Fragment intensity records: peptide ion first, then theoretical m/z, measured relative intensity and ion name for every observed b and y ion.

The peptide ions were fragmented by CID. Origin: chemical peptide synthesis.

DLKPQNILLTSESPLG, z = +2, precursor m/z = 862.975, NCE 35
1136.667 [1.000] b10
1035.620 [0.980] b9
1439.774 [0.920] b13
690.330 [0.840] y7
803.415 [0.540] y8
1368.737 [0.500] y13
809.452 [0.480] b7
922.536 [0.450] b8
286.176 [0.440] y3
916.499 [0.410] y9
589.283 [0.380] y6
748.920 [0.370] y14^2
1352.742 [0.370] b12
825.459 [0.340] b15^2
373.208 [0.280] y4
768.917 [0.110] b14^2
1223.699 [0.110] b11
805.462 [0.100] y15^2
720.391 [0.080] b13^2
696.367 [0.070] b6
582.325 [0.060] b5
1029.583 [0.060] y10
357.213 [0.050] b3
502.251 [0.050] y5
1143.626 [0.040] y11
518.313 [0.030] b9^2
454.266 [0.020] b4
1496.832 [0.010] y14

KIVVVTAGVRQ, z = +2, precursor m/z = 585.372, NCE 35
512.337 [1.000] b10^2
928.557 [0.930] y9
631.352 [0.810] y6
730.421 [0.800] y7
829.489 [0.620] y8
521.324 [0.450] y10^2
1041.641 [0.440] y10
459.267 [0.410] y4
539.392 [0.350] b5
530.305 [0.310] y5
440.323 [0.240] b4
1023.667 [0.240] b10
711.476 [0.210] b7
640.439 [0.150] b6
341.255 [0.120] b3
867.566 [0.090] b9
242.186 [0.080] b2
303.178 [0.080] y2
402.246 [0.060] y3
768.498 [0.050] b8
356.242 [0.020] b7^2
265.656 [0.010] y5^2
384.753 [0.010] b8^2

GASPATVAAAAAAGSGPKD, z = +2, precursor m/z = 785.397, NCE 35
986.490 [1.000] y12
677.852 [0.850] y16^2
702.342 [0.630] y8
844.416 [0.630] y10
915.453 [0.610] y11
560.267 [0.600] y6
631.305 [0.570] y7
773.379 [0.540] y9
1010.527 [0.450] b13
939.489 [0.390] b12
868.452 [0.370] b11
726.378 [0.330] b9
503.246 [0.250] y5
584.304 [0.250] b7
416.214 [0.230] y4
1154.580 [0.220] b15
655.341 [0.200] b8
1085.559 [0.200] y13
1067.548 [0.190] b14
721.368 [0.170] y17^2
797.415 [0.160] b10
718.878 [0.140] b18^2
1186.606 [0.090] y14
359.193 [0.080] y3
1211.601 [0.080] b16
756.886 [0.060] y18^2
485.235 [0.050] b6
1354.696 [0.050] y16
384.188 [0.030] b5
629.325 [0.020] y15^2
1257.643 [0.020] y15
543.283 [0.010] y13^2

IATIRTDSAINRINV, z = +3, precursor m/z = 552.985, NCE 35
736.913 [1.000] y13^2
770.434 [0.808] b14^2
615.357 [0.577] y5
713.412 [0.423] b13^2
771.436 [0.423] b7
772.431 [0.423] y14^2
728.441 [0.359] y6
364.724 [0.179] y6^2
521.798 [0.179] b10^2
929.505 [0.179] b9
465.256 [0.167] b9^2
686.389 [0.154] y12^2
656.409 [0.115] b6
232.129 [0.103] y2
185.128 [0.090] b2
501.314 [0.090] y4
629.847 [0.077] y11^2
345.213 [0.051] y3
429.738 [0.051] b8^2
886.510 [0.051] y8
400.243 [0.038] y7^2
443.759 [0.038] y8^2
799.478 [0.038] y7
858.468 [0.038] b8
286.176 [0.026] b3
386.222 [0.026] b7^2
578.820 [0.026] b11^2
308.182 [0.013] y5^2
399.260 [0.013] b4

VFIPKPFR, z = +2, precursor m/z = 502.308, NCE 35
644.388 [1.000] y5
247.144 [0.460] b2
379.240 [0.360] y6^2
322.698 [0.170] y5^2
419.240 [0.120] y3
757.472 [0.090] y6
360.228 [0.070] b3
452.774 [0.070] y7^2
547.335 [0.030] y4
274.171 [0.020] y4^2
175.119 [0.010] y1

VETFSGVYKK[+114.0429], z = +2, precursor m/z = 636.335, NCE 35
795.436 [1.000] y6
1043.552 [0.970] y8
522.280 [0.920] y8^2
552.314 [0.900] y3
708.404 [0.870] y5
506.261 [0.810] b9^2
942.504 [0.480] y7
229.118 [0.320] b2
586.801 [0.290] y9^2
389.251 [0.230] y2
330.166 [0.180] b3
651.382 [0.180] y4
720.356 [0.130] b7
1011.515 [0.120] b9
621.288 [0.110] b6
564.266 [0.080] b5
883.420 [0.070] b8
477.234 [0.060] b4
398.222 [0.040] y6^2
261.156 [0.030] y1
354.706 [0.030] y5^2
1172.595 [0.030] y9

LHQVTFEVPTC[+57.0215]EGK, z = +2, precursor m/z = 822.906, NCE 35
691.308 [1.000] y6
954.504 [0.740] b8
1167.535 [0.640] y10
790.376 [0.510] y7
1394.662 [0.450] y12
1266.604 [0.360] y11
1066.487 [0.350] y9
379.209 [0.260] b3
855.436 [0.250] b7
251.150 [0.210] b2
919.419 [0.200] y8
478.277 [0.180] b4
766.364 [0.170] y13^2
726.393 [0.150] b6
579.325 [0.120] b5
1441.678 [0.070] b12
594.255 [0.060] y5
656.821 [0.060] b11^2
493.208 [0.050] y4
477.756 [0.040] b8^2
697.835 [0.040] y12^2
749.853 [0.040] b13^2
1051.557 [0.040] b9
526.282 [0.030] b9^2
576.806 [0.030] b10^2
1152.605 [0.030] b10
1312.635 [0.030] b11
333.177 [0.020] y3
533.747 [0.020] y9^2
633.805 [0.020] y11^2
721.343 [0.020] b12^2
1498.699 [0.020] b13
428.222 [0.010] b7^2
584.271 [0.010] y10^2

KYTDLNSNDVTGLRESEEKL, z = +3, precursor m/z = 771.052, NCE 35
1092.027 [1.000] y19^2
1026.479 [0.840] b18^2
1010.495 [0.690] y18^2
961.958 [0.600] b17^2
902.458 [0.400] y16^2
845.916 [0.240] y15^2
1090.527 [0.240] b19^2
630.843 [0.230] y11^2
959.971 [0.220] y17^2
1051.469 [0.200] b9
789.400 [0.110] b14^2
508.240 [0.100] b4
389.239 [0.080] y3
621.324 [0.080] b5
734.357 [0.070] y6
581.309 [0.060] y10^2
853.921 [0.060] b15^2
897.437 [0.060] b16^2
1161.611 [0.060] y10
735.367 [0.050] b6
890.458 [0.050] y7
260.197 [0.040] y2
526.238 [0.040] b9^2
605.314 [0.040] y5
745.378 [0.040] y13^2
936.442 [0.040] b8
1060.563 [0.040] y9
530.785 [0.030] y9^2
626.296 [0.030] b11^2
822.399 [0.030] b7
1003.542 [0.030] y8
1150.537 [0.030] b10
292.166 [0.020] b2
393.213 [0.020] b3
502.275 [0.020] y8^2
518.282 [0.020] y4
575.772 [0.020] b10^2
654.807 [0.020] b12^2
688.357 [0.020] y12^2
1260.679 [0.020] y11
711.349 [0.010] b13^2

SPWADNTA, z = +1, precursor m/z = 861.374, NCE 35
772.326 [1.000] b7
557.235 [0.650] b5
671.278 [0.490] b6
442.208 [0.370] b4
371.171 [0.340] b3
677.289 [0.290] y6
774.342 [0.070] y7
491.210 [0.050] y5
420.173 [0.010] y4